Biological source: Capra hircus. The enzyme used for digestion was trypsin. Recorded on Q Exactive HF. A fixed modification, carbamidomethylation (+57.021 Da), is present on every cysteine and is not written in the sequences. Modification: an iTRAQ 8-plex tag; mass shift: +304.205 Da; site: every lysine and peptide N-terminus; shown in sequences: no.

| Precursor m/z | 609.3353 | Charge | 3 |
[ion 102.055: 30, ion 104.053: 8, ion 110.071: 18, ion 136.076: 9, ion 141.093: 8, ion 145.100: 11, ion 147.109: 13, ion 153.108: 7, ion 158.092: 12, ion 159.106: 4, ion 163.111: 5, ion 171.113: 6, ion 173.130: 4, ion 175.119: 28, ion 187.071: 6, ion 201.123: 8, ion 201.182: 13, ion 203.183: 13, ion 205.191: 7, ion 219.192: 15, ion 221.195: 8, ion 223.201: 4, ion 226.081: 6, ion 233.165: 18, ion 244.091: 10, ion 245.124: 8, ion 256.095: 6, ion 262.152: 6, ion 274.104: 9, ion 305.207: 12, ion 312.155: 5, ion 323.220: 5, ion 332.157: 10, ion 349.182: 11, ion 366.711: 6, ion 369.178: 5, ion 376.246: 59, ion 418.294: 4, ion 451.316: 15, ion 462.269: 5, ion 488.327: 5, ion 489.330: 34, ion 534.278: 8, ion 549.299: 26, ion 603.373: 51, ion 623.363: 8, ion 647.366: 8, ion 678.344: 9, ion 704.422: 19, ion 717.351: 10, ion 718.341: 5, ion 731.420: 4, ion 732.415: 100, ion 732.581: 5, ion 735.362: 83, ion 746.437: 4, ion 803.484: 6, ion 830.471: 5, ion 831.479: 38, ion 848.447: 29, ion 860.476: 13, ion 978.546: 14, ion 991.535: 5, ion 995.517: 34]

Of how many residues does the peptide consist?
The peptide has 14 residues.

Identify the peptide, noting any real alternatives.
1. ALNEVFIGESLSSR (prob. 0.99)

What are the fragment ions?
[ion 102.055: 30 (imm. E), ion 104.053: 8 (?), ion 110.071: 18 (?), ion 136.076: 9 (?), ion 141.093: 8 (?), ion 145.100: 11 (?), ion 147.109: 13 (?), ion 153.108: 7 (?), ion 158.092: 12 (y1-NH3), ion 159.106: 4 (?), ion 163.111: 5 (?), ion 171.113: 6 (IG internal), ion 173.130: 4 (SL-CO internal), ion 175.119: 28 (y1), ion 187.071: 6 (GE internal), ion 201.123: 8 (SL internal), ion 201.182: 13 (?), ion 203.183: 13 (?), ion 205.191: 7 (?), ion 219.192: 15 (?), ion 221.195: 8 (?), ion 223.201: 4 (?), ion 226.081: 6 (NE-H2O internal), ion 233.165: 18 (?), ion 244.091: 10 (NE internal), ion 245.124: 8 (y2-NH3), ion 256.095: 6 (GES-H2O internal), ion 262.152: 6 (y2), ion 274.104: 9 (GES internal), ion 305.207: 12 (?), ion 312.155: 5 (?), ion 323.220: 5 (?), ion 332.157: 10 (y3-NH3), ion 349.182: 11 (y3), ion 366.711: 6 (?), ion 369.178: 5 (?), ion 376.246: 59 (b1), ion 418.294: 4 (?), ion 451.316: 15 (?), ion 462.269: 5 (y4), ion 488.327: 5 (?), ion 489.330: 34 (b2), ion 534.278: 8 (?), ion 549.299: 26 (y5), ion 603.373: 51 (b3), ion 623.363: 8 (?), ion 647.366: 8 (?), ion 678.344: 9 (y6), ion 704.422: 19 (a4), ion 717.351: 10 (y7-H2O), ion 718.341: 5 (y7-NH3), ion 731.420: 4 (?), ion 732.415: 100 (b4), ion 732.581: 5 (?), ion 735.362: 83 (y7), ion 746.437: 4 (?), ion 803.484: 6 (?), ion 830.471: 5 (?), ion 831.479: 38 (b5), ion 848.447: 29 (y8), ion 860.476: 13 (?), ion 978.546: 14 (b6), ion 991.535: 5 (?), ion 995.517: 34 (y9)]

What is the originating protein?
NAD kinase 2, mitochondrial (NADK2, A0A452EC30), residues 274 to 287.

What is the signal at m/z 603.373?
The peak at m/z 603.373 comes from b3, that is, the first 3 residues (ALN), charge 1+.